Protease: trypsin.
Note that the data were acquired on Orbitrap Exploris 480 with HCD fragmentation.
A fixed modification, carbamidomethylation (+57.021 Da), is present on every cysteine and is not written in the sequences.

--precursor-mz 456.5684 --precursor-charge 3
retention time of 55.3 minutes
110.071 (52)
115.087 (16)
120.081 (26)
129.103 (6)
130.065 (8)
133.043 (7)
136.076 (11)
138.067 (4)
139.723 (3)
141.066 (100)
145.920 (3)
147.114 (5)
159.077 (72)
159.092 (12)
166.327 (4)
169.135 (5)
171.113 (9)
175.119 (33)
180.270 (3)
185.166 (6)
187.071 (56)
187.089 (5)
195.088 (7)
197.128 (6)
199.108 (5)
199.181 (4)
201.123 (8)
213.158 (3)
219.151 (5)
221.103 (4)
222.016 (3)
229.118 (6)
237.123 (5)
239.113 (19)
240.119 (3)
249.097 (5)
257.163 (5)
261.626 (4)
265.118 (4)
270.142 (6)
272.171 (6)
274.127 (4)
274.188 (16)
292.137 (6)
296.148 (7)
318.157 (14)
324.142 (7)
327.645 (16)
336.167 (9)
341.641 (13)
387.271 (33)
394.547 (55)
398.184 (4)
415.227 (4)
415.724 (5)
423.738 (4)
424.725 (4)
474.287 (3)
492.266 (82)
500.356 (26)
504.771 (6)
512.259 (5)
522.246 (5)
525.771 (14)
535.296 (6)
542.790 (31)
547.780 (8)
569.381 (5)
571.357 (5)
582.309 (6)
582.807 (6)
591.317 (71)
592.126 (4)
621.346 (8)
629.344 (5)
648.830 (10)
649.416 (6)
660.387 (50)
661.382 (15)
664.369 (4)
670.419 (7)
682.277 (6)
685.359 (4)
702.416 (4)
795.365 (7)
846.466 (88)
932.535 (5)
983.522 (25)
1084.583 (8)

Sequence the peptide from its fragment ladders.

Charge 3+ and m/z 456.5684 put the neutral mass of the precursor at 1366.683 Da.

y ions, from the C-terminus, starting at water plus a proton (19.018):
y1 175.119: +156.101 = R
y2 274.188: +99.069 = V
y3 387.271: +113.083 = L/I
y4 500.356: +113.085 = L/I
y5 660.387: +160.031 = C(+57.02)
y6 846.466: +186.079 = W
y7 983.522: +137.056 = H
y8 1084.583: +101.061 = T
The last y ion falls 283.11 short of MH+, which corresponds to a stretch of undetermined residues

These steps get as far as <gap 283.11>THWCLLVR, leaving the gaps open. Read L as L or I.

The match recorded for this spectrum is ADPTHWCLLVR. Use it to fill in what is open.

283.11 Da is ADP, whose residues add up to 283.117.
Calculated mass 1366.682 Da; observed 1366.683 Da.

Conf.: 0.99
Fragment annotation: 110.071 imm. H; 133.043 imm. C(cam); 159.077 a2; 159.092 imm. W; 171.113 PT-CO internal; 175.119 y1; 185.166 LV-CO internal; 187.071 b2; 199.108 PT internal; 213.158 LV internal; 221.103 TH-H2O internal; 239.113 TH internal; 257.163 y2-NH3; 274.188 y2; 318.157 PTH-H2O internal; 336.167 PTH internal; 387.271 y3; 394.547 y9+++; 415.227 y6-NH3++; 423.738 y6++; 492.266 y7++; 500.356 y4; 522.246 PTHW internal; 542.790 y8++; 582.309 y9-H2O++; 582.807 y9-NH3++; 591.317 y9++; 648.830 y10++; 660.387 y5; 682.277 PTHWC internal; 795.365 PTHWCL internal; 846.466 y6; 983.522 y7; 1084.583 y8